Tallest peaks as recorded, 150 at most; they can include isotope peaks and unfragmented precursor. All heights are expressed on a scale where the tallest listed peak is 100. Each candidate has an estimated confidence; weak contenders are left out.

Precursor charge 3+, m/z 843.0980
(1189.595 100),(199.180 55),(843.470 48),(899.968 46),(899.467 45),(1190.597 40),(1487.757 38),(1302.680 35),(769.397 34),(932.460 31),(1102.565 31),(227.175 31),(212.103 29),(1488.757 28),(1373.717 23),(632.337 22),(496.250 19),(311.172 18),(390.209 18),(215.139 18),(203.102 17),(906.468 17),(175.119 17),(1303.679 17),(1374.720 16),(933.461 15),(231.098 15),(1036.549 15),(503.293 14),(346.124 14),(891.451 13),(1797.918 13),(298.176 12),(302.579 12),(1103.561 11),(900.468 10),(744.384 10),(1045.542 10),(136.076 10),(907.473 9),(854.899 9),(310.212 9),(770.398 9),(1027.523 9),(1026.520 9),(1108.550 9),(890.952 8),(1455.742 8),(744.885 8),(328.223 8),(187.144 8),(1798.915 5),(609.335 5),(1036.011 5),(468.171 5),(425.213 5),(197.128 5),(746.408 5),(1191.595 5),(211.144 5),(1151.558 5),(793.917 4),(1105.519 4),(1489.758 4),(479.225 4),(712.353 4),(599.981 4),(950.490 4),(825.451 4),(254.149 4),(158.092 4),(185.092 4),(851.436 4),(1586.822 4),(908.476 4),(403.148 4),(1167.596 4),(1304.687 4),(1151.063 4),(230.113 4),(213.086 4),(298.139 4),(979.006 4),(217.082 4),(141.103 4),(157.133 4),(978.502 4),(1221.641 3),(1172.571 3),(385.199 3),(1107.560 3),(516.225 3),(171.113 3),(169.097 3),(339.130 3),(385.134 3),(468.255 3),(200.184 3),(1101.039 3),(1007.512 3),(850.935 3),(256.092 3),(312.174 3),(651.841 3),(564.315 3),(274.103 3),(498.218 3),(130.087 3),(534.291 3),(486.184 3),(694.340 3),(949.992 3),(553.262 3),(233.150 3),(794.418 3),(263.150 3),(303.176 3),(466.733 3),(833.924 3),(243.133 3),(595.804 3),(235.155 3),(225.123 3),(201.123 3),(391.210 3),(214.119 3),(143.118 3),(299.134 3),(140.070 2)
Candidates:
1. ILTEDGTPNVNAISGLYHEISQR, secure, 99%
Modified residues: none; Calculated monoisotopic mass: 2526.2714 Da; Precursor mass error: +0.3 ppm; Matched intensity: 79%; Bond coverage: 21 of 22; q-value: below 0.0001; From protein: EF-hand domain-containing protein (KK1_043589, A0A151QYG9); Location: 297-319; Observed mass: 2526.272 Da; Stretches of unproven order: none
Assignments: {"136.076": "immonium Y", "143.118": "internal-GL-CO", "158.092": "y_1-NH3", "171.113": "internal-GL", "175.119": "y_1", "187.144": "internal-LT-CO", "197.128": "internal-LT-H2O", "199.180": "a_2", "200.184": "a_2 M+1", "201.123": "internal-IS", "203.102": "internal-TE-CO", "212.103": "internal-PN", "213.086": "internal-TE-H2O", "214.119": "internal-NV", "215.139": "internal-LT", "225.123": "internal-EI-H2O", "227.175": "b_2", "231.098": "internal-TE", "243.133": "internal-EI", "256.092": "internal-DGT-H2O", "274.103": "internal-DGT", "303.176": "y_2", "310.212": "b_3-H2O", "311.172": "internal-PNV", "312.174": "internal-PNV M+1", "328.223": "b_3", "346.124": "internal-TED", "385.199": "y_6++", "390.209": "y_3", "391.210": "y_3 M+1", "403.148": "internal-TEDG", "425.213": "internal-PNVN", "466.733": "y_7++", "496.250": "internal-PNVNA", "503.293": "y_4", "609.335": "internal-PNVNAI", "632.337": "y_5", "651.841": "y_11++", "712.353": "b_7-H2O", "744.384": "y_13++", "744.885": "y_13++ M+1", "769.397": "y_6", "770.398": "y_6 M+1", "793.917": "y_14++", "794.418": "y_14++ M+1", "850.935": "y_15++", "851.436": "y_15++ M+1", "890.952": "y_16-NH3++", "891.451": "y_16-NH3++ M+1", "899.467": "y_16++", "899.968": "y_16++ M+1", "900.468": "y_16++ M+2", "932.460": "y_7", "933.461": "y_7 M+1", "949.992": "y_17++", "950.490": "y_17++ M+1", "978.502": "y_18++", "979.006": "y_18++ M+1", "1027.523": "y_8-H2O", "1036.011": "y_19++", "1045.542": "y_8", "1102.565": "y_9", "1103.561": "y_9 M+1", "1151.063": "y_21++", "1151.558": "y_21++ M+1", "1172.571": "y_10-NH3", "1189.595": "y_10", "1190.597": "y_10 M+1", "1191.595": "y_10 M+2", "1302.680": "y_11", "1303.679": "y_11 M+1", "1304.687": "y_11 M+2", "1373.717": "y_12", "1374.720": "y_12 M+1", "1487.757": "y_13", "1488.757": "y_13 M+1", "1489.758": "y_13 M+2", "1586.822": "y_14", "1797.918": "y_16", "1798.915": "y_16 M+1"}

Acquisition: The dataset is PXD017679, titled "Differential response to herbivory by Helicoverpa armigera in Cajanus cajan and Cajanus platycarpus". Organism: Cajanus cajan. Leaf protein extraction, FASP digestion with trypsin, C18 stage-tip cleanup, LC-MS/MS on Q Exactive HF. Experimental condition: material: leaf. The digest was prepared with trypsin. Note that the instrument was Q Exactive HF.